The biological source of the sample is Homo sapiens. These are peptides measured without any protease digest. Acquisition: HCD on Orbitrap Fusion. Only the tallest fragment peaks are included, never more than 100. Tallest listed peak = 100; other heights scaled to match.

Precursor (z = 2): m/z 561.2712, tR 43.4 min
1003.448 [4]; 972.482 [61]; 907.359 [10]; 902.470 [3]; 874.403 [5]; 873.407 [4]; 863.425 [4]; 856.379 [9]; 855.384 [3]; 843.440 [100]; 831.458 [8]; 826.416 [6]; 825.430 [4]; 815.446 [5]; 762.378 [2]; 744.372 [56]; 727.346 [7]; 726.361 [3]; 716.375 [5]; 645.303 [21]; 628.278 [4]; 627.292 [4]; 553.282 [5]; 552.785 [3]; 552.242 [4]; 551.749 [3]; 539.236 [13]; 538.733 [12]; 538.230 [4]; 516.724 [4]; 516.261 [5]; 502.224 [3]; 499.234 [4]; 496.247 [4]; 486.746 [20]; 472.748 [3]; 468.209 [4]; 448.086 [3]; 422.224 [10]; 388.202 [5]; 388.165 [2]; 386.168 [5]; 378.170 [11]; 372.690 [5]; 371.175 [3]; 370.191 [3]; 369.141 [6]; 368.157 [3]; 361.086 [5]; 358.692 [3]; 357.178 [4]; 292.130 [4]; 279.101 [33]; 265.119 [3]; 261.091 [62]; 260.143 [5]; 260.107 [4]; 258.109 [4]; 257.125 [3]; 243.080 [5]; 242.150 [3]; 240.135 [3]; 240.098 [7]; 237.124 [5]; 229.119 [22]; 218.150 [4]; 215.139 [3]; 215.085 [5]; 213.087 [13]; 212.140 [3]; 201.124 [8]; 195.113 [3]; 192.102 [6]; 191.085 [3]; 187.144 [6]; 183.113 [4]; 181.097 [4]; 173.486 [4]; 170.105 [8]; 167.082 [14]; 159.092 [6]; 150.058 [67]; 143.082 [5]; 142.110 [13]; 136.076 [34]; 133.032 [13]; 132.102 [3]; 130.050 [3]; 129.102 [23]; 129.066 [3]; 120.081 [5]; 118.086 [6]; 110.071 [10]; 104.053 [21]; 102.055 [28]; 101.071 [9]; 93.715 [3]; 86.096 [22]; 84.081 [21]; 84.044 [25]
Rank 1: KMQQEVVEM (prob. 0.99)
PTMs: none; Chemical formula: C46H80N12O16S2; Precursor mass error: +1.9 ppm; Bonds covered: 7 of 8; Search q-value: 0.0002; Observed mass: 1120.528 Da
Peak labels:
mz,ion
84.04,immonium E-H2O
84.08,immonium K-NH3
101.07,immonium Q
102.06,immonium E
104.05,immonium M
150.06,y1
201.12,int EV-CO
229.12,int EV
240.10,int QE-H2O
257.13,int QQ
258.11,int QE
260.11,int MQ
260.14,b2
261.09,y2-H2O
279.10,y2
357.18,int QEV
368.16,int QQE-H2O
370.19,b3-H2O
371.18,b3-NH3
372.69,b6(2+)
378.17,y3
386.17,int QQE
388.17,int MQQ
388.20,b3
422.22,b7(2+)
486.75,b8(2+)
499.23,b4-NH3
516.26,b4
627.29,b5-H2O
628.28,b5-NH3
645.30,b5
716.38,a6
726.36,b6-H2O
727.35,b6-NH3
744.37,b6
815.45,a7
825.43,b7-H2O
826.42,b7-NH3
843.44,b7
972.48,b8